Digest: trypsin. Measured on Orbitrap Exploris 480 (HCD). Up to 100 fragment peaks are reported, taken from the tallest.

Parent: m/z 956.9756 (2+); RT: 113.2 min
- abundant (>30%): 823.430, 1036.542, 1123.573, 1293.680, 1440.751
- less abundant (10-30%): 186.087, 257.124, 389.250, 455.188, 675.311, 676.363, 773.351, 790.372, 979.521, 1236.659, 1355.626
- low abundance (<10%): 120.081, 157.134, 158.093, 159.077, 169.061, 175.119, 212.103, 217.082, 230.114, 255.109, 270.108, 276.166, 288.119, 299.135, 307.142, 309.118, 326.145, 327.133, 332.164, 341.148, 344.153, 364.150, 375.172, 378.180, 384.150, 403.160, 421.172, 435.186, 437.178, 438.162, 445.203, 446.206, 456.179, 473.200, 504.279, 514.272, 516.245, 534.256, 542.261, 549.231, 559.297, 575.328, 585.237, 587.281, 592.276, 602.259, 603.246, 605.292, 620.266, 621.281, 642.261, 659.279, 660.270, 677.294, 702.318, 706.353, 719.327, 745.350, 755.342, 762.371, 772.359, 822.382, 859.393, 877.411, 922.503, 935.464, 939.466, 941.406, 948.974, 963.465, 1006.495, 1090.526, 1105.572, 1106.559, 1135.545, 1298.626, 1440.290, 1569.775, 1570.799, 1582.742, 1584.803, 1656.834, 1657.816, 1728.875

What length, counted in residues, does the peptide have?
Number of residues: 19.

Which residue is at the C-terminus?
Residue: arginine (R).

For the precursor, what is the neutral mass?
It is 1911.937 Da, since (m/z − 1.00728) × 2 gives that value.

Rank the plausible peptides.
ANASEFGLSGGVFTADLTR
Confidence: 0.99

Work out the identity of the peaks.
1123.573  y11
1293.680  y13
1036.542  y10
1440.751  y14
823.430  y7
186.087  b2
1236.659  y12
257.124  b3
979.521  y9
676.363  y6
455.188  b5-H2O
389.250  y3
790.372  b8
773.351  b8-NH3
1569.775  y15
504.279  y4
473.200  b5
326.145  b4-H2O
922.503  y8
1656.834  y16
603.246  b6-NH3
175.119  y1
677.294  b7
456.179  b5-NH3
276.166  y2
620.266  b6
772.359  b8-H2O
602.259  b6-H2O
344.153  b4
659.279  b7-H2O
859.393  b9-H2O
660.270  b7-NH3
288.119  internal ASE
270.108  internal ASE-H2O
435.186  internal ASEF
217.082  internal SE
159.077  internal AS
1090.526  b12
1106.559  y11-NH3
877.411  b9
364.150  internal SEF
1105.572  y11-H2O
120.081  Imm-F
421.172  internal SEFG
592.276  a6
169.061  b2-NH3
327.133  b4-NH3
445.203  a5
158.093  a2
Another precursor seems to contribute: ALM[Oxidation]NLGYEALFPAEAC[Carbamidomethyl]K, charge 2, m/z 957.46; its peaks: y2 307.142, b3 332.164, y3 378.180, b4 446.206, y6 675.311, y7 822.382, y8 935.464, y10 1135.545, y12 1355.626